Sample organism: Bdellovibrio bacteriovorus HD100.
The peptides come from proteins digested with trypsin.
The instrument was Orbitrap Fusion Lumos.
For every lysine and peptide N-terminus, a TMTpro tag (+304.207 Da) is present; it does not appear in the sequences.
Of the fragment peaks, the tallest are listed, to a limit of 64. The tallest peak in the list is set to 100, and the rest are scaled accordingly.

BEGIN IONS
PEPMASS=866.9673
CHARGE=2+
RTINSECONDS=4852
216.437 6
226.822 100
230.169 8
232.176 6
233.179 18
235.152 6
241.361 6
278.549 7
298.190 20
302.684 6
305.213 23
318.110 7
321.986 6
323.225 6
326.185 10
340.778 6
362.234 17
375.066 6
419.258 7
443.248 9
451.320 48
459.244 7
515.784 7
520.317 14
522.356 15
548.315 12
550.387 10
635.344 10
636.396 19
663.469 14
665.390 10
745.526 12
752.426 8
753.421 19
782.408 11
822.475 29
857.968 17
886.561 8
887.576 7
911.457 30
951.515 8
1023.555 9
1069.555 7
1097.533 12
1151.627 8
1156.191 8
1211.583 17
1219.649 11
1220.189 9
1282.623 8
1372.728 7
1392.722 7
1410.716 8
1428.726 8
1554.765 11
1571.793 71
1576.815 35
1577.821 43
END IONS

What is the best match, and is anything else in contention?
{"GWSFEWNAK": "99%"}

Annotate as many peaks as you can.
305.213 is cleaved tag; 362.234 is b1+; 451.320 is y1+; 520.317 is a2+; 522.356 is y2+; 548.315 is b2+; 635.344 is b3+; 636.396 is y3+; 782.408 is b4+; 822.475 is y4+; 857.968 is parent-H2O++; 911.457 is b5+; 951.515 is y5+; 1097.533 is b6+; 1211.583 is b7+; 1282.623 is b8+

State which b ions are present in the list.
b1, b2, b3, b4, b5, b6, b7 and b8.